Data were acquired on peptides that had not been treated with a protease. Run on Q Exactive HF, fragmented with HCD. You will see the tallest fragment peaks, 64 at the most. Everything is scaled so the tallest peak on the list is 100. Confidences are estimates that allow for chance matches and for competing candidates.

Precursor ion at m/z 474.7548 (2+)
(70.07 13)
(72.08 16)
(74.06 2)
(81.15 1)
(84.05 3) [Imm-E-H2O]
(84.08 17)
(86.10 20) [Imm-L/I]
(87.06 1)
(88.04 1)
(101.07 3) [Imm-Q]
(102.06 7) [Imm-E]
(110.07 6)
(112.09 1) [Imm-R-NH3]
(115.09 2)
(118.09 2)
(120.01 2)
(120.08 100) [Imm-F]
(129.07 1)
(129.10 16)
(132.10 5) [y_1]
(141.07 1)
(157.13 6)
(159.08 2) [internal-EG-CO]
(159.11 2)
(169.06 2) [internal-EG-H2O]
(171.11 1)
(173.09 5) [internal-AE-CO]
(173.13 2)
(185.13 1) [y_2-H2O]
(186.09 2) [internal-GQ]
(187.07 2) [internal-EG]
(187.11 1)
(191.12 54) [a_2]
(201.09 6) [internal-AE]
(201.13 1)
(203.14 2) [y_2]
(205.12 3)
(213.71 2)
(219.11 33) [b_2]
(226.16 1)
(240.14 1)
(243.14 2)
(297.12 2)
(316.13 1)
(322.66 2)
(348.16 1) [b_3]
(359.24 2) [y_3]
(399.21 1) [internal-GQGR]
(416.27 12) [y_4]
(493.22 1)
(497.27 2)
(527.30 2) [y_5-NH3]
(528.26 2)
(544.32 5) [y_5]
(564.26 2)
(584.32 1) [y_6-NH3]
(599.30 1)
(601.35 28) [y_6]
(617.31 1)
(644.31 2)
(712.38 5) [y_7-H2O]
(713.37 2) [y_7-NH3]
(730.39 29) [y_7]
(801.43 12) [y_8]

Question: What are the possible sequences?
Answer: FAEGQGRAL [0.99]

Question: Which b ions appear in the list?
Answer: b2 and b3.

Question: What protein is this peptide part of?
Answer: Piezo-type mechanosensitive ion channel component 1 (PIEZO1, Q92508), residues 1665 to 1673.

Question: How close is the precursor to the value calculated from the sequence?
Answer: The error is +13.2 ppm, given a calculated m/z of 474.7485.

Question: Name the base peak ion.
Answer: m/z 120.08 is assigned as Imm-F, that is, the immonium ion of phenylalanine.